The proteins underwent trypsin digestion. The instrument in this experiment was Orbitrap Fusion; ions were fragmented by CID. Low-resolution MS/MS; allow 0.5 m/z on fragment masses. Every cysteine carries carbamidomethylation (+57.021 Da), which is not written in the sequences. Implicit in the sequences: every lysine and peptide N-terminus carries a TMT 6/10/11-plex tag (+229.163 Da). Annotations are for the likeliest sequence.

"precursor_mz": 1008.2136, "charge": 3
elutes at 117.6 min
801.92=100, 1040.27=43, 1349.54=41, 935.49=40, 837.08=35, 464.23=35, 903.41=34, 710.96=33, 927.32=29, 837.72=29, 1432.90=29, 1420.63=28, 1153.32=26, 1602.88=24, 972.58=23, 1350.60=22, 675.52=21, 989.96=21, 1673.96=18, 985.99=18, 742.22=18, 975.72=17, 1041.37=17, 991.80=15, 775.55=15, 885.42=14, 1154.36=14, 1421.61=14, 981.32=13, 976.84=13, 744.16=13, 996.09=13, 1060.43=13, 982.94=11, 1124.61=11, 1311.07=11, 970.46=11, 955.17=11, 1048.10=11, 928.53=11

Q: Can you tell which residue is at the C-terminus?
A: It is arginine (R).

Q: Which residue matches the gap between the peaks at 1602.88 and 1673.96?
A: Between the peaks lies a gap of 71.08, matching alanine (A), for which the residue mass is 71.04.

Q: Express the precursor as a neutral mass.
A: 3021.619 Da, the result of (m/z minus 1.00728) times 3.

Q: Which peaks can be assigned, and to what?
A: 903.41 [y8+]; 1040.27 [y9+ +H]; 1153.32 [y10+ +I]; 1349.54 [y12+ +PV]; 675.52 [y12++]; 1420.63 [y13+ +A]; 710.96 [y13++]; 970.46 [y17++]; 927.32 [b4+]; 464.23 [b4++]; 1602.88 [b10+]; 801.92 [b10++]; 1673.96 [b11+ +A]; 837.72 [b11++]; 935.49 [b13++ +PV]; 991.80 [b14++ +I]; 1060.43 [b15++ +H]; 1124.61 [b16++ +Q]; 1311.07 [b19++ +EMI]; 885.42 [y8-H2O+]; 982.94 [b14-H2O++]; 744.16 [b9++ or b16-H2O+++]; 1041.37 [y9+ M+1]; 1350.60 [y12+ M+1]; 1421.61 [y13+ M+1]

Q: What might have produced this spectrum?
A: QKPDGVFQEDAPVIHQEMIGGLR
Estimated probability: 99%

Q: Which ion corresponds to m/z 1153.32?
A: The ion y10+ accounts for m/z 1153.32: the last 10 residues (IHQEMIGGLR), charge 1+.